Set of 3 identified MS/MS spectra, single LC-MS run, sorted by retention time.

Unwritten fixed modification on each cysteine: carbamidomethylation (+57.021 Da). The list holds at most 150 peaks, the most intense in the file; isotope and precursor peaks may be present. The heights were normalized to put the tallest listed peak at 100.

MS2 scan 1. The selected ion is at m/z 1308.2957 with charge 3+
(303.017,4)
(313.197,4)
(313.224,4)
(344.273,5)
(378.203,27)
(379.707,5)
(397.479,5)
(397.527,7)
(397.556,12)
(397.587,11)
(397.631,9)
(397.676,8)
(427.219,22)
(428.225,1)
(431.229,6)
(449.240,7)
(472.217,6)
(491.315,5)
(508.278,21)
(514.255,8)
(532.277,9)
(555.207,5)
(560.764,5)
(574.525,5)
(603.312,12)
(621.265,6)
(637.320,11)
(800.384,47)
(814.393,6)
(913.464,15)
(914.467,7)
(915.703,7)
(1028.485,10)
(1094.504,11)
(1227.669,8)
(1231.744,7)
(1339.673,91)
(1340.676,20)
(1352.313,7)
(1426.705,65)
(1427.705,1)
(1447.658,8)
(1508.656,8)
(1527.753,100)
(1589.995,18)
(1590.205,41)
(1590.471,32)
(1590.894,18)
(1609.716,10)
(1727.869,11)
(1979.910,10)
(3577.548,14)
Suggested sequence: TYLATATAEDDREATGSNINTSITSPTLDIYEFDVK, highly likely
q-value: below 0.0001
Source protein: Sec31-related protein (A0A3Q0KVF0)
Observed mass: 3921.865 Da
Fragment matches: 1527.75 = y13 | 1339.67 = y11 | 1426.71 = y12 | 800.38 = y6 | 378.20 = b3 | 427.22 = int PTLD | 508.28 = y4 | 1340.68 = y11 iso1 | 913.46 = y7 | 603.31 = b6-18 | 1727.87 = y15 | 637.32 = y5 | 1609.72 = b15 | 1028.49 = y8 | 532.28 = b5-18 | 1508.66 = b14 | 449.24 = b4 | 914.47 = y7 iso1 | 431.23 = b4-18 | 472.22 = int DREA | 555.21 = int YEFD | 1427.71 = y12 iso1 | 428.23 = int PTLD iso1

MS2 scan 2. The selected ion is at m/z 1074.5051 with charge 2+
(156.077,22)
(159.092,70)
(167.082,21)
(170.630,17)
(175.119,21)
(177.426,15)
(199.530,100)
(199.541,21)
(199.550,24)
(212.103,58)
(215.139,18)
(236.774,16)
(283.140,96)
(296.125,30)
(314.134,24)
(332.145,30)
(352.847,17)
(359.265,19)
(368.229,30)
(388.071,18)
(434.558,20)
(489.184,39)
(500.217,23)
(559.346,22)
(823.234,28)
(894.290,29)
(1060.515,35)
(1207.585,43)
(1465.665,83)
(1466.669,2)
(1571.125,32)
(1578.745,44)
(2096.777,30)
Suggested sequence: TDAPNALEEFENEEAEIVK, highly likely
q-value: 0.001
Source protein: Putative zinc finger protein (G4VKL6)
Observed mass: 2146.996 Da
Fragment matches: 283.14 = int APN | 1465.67 = y12 | 1578.75 = y13 | 1207.59 = y10 | 1060.52 = y9 | 559.35 = y5 | 359.27 = y3 | 1466.67 = y12 iso1

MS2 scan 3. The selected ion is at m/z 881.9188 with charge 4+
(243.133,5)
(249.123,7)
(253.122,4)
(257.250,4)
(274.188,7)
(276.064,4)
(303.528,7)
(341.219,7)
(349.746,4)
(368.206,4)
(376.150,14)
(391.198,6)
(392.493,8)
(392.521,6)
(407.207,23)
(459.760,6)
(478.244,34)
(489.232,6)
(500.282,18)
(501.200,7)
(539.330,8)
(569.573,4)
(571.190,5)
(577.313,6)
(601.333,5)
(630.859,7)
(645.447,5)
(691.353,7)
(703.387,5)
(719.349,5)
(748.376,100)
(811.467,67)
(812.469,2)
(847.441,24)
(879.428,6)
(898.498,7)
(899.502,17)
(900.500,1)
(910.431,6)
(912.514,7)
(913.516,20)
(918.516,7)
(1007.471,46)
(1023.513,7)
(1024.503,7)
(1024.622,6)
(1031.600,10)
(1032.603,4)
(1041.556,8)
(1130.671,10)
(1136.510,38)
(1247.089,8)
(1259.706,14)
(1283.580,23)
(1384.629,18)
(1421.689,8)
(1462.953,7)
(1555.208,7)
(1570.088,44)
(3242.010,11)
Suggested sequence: HSKPIQQVIVEITDGGCDYTFECVGNVATMR, highly likely
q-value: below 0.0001
Source protein: S-(hydroxymethyl)glutathione dehydrogenase (G4VR32)
Observed mass: 3523.646 Da
Fragment matches: 748.38 = y7 | 1007.47 = y9 | 1136.51 = y10 | 478.24 = y4 | 847.44 = y8 | 1283.58 = y11 | 407.21 = y3 | 1384.63 = y12 | 1259.71 = b11 | 1031.60 = b9 | 1130.67 = b10 | 918.52 = b8 | 249.12 = int TF | 691.35 = y6 | 341.22 = int QVI | 577.31 = y5 | 459.76 = b8^2+ | 243.13 = int EI | 276.06 = int CD | 1032.60 = b9 iso1
Apparently also in the isolation window: QVYIPYDLMVTDYETPITPEVR (3+, m/z 881.44): 274.19 = y2 | 391.20 = b3 | 500.28 = y4 | 601.33 = b5 | 811.47 = y7 | 879.43 = b7 | 912.51 = y8 | 1041.56 = y9

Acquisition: Source species: Schistosoma mansoni. Experimental condition: material: esophageal fragment; time: adult, 45 days after mouse infection. Digest: trypsin.